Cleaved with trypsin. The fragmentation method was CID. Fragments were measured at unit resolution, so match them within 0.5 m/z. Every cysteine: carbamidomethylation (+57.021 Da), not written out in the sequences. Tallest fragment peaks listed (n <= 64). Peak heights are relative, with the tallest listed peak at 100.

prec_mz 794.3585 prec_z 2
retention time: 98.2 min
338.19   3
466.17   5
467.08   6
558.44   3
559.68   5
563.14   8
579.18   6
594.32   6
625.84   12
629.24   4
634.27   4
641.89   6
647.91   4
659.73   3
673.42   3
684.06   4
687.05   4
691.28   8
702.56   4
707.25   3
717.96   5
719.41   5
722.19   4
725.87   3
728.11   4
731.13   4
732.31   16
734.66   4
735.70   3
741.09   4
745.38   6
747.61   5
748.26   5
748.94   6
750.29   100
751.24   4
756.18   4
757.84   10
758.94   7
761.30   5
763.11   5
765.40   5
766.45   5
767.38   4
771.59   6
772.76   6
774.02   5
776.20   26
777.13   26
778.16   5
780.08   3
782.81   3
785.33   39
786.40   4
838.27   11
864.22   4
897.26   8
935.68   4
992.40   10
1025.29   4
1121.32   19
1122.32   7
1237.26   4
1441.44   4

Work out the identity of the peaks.
563.14 is y4, 691.28 is y5, 838.27 is y6, 1121.32 is y8, 625.84 is y9 2+, 467.08 is b4, 750.29 is b6, 897.26 is b7, 1025.29 is b8, 1441.44 is b11, 732.31 is b6-H2O, 722.19 is a6, 785.33 is precursor-H2O 2+, 751.24 is b6 isotope, 1122.32 is y8 isotope

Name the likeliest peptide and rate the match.
[-17.0265]-QPEEPWFQTEWK (firm)

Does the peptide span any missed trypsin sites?
There are none.

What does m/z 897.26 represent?
m/z 897.26, ion b7, the first 7 residues (QPEEPWF), charge 1+.

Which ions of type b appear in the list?
b4, b6, b7, b8 and b11.

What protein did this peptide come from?
L-arabinose-binding periplasmic protein (araF, P02924), residues 34 to 45.